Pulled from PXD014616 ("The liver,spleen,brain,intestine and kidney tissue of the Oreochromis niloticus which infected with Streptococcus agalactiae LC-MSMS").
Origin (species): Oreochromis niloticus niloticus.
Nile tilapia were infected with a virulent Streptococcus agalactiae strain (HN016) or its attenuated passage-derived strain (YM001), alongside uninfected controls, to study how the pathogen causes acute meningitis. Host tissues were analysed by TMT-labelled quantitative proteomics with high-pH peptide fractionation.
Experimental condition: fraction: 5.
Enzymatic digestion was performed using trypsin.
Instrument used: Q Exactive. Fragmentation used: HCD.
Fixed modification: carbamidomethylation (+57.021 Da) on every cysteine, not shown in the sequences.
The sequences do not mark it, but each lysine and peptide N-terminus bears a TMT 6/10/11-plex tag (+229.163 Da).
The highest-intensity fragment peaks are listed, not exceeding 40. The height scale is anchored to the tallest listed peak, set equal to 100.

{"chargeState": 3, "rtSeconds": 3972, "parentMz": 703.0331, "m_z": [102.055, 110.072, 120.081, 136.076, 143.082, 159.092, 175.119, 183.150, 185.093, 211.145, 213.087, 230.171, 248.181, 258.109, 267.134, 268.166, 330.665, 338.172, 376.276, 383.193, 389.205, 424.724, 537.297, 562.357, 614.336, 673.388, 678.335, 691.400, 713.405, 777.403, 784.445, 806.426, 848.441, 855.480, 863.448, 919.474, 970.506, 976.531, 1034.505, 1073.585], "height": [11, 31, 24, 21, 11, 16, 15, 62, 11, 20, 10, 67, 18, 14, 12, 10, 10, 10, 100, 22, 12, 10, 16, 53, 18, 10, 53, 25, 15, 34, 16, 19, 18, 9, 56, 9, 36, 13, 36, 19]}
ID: M(ox)ATEVAADPLGDEWK
Probability: 99%
Monoisotopic mass: 2106.0709 Da; Intensity explained: 83%; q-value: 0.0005; Taxon: Oreochromis niloticus
Marked peaks: 376.276 -> y_1+, 562.357 -> y_2+, 691.400 -> y_3+, 806.426 -> y_4+, 863.448 -> y_5+, 976.531 -> y_6+, 1073.585 -> y_7+, 537.297 -> y_7++, 678.335 -> b_4+, 777.403 -> b_5+, 848.441 -> b_6+, 919.474 -> b_7+, 1034.505 -> b_8+, 673.388 -> y_3-H2O+, 614.336 -> b_4-CH4SO+, 713.405 -> b_5-CH4SO+, 784.445 -> b_6-CH4SO+, 855.480 -> b_7-CH4SO+, 970.506 -> b_8-CH4SO+, 143.082 -> internal AA, 183.150 -> internal PL-CO, 185.093 -> internal DP-CO, 211.145 -> internal PL, 213.087 -> internal DP, 258.109 -> internal AAD, 268.166 -> internal PLG, 383.193 -> internal DPLG, 102.055 -> imm E, 159.092 -> imm W, 230.171 -> whole tag